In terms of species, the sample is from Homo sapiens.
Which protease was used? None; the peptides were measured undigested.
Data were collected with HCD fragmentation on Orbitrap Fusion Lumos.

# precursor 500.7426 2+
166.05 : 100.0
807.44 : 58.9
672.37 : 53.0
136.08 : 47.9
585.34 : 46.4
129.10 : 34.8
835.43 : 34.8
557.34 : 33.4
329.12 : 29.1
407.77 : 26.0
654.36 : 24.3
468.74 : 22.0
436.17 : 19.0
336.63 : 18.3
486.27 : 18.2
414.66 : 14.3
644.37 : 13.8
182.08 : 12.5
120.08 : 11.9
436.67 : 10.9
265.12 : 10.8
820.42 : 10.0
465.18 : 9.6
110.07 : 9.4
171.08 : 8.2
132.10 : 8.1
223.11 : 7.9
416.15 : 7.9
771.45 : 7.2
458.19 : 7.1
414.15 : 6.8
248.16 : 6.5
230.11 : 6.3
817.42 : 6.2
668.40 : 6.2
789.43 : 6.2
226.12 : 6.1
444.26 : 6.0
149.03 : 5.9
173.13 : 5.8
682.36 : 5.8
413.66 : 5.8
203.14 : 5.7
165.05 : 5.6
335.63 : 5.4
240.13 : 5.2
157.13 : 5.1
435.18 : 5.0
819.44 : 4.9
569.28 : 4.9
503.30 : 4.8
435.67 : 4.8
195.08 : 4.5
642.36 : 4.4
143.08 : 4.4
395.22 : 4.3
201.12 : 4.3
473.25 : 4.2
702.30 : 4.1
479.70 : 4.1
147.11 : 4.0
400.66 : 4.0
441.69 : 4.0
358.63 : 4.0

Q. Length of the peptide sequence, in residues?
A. 8 residues.

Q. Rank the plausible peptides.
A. RDTLVSYM(ox)
Estimated probability: 99%

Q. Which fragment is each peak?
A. 166.05 is y1+ +M(ox) | 329.12 is y2+ +Y | 416.15 is y3+ +S | 486.27 is b4+ | 585.34 is b5+ +V | 672.37 is b6+ +S | 835.43 is b7+ +Y | 265.12 is y2-CH4SO+ | 654.36 is b6-H2O+ | 817.42 is b7-H2O+ | 557.34 is a5+ | 644.37 is a6+ | 807.44 is a7+ | 468.74 is precursor-CH4SO++ | 136.08 is imm(Y)